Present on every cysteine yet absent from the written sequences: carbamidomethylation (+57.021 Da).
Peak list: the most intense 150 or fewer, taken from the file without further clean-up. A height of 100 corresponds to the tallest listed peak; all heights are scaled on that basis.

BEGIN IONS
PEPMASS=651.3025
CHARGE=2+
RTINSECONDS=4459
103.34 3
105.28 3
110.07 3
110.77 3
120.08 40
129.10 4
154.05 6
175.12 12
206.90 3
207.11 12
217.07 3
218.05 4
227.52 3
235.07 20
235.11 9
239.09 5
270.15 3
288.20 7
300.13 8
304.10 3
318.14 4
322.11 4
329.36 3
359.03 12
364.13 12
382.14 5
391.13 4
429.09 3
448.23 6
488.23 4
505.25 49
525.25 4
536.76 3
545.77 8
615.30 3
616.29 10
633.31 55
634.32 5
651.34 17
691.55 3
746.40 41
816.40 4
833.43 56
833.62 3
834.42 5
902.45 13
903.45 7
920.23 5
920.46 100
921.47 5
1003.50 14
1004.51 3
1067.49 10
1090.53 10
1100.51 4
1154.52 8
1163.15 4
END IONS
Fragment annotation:
120.08 Imm-F
175.12 y1
207.11 a2
217.07 internal SM[Oxidation]-H2O
235.07 internal SM[Oxidation]
235.11 b2
288.20 y2
304.10 internal SM[Oxidation]S-H2O
318.14 b3-CH4SO
322.11 internal SM[Oxidation]S
364.13 b3-H2O
382.14 b3
448.23 y3
488.23 y4-NH3
505.25 y4
525.25 y9-H2O^2
616.29 y5-NH3
633.31 y5
634.32 y5 13C
746.40 y6
816.40 y7-NH3
833.43 y7
902.45 y8-H2O
903.45 y8-H2O 13C
920.46 y8
921.47 y8 13C
1003.50 y9-CH4SO
1067.49 y9
1090.53 y10-CH4SO
1154.52 y10
First choice: FSM[Oxidation]SSLQGCIR
Posterior probability: 0.99
Mods: oxidation on M3
Theoretical neutral mass: 1300.5904 Da
Mass error: +0.0 ppm
Backbone bonds with an ion: 10 of 10
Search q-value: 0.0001
Order taken from the database: none

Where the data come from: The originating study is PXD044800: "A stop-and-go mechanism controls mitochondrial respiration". Sample organism: Saccharomyces cerevisiae. Recorded for this sample: material: mitochondria. The protein sample was treated with trypsin for digestion. The instrument in this experiment was Orbitrap Exploris 480.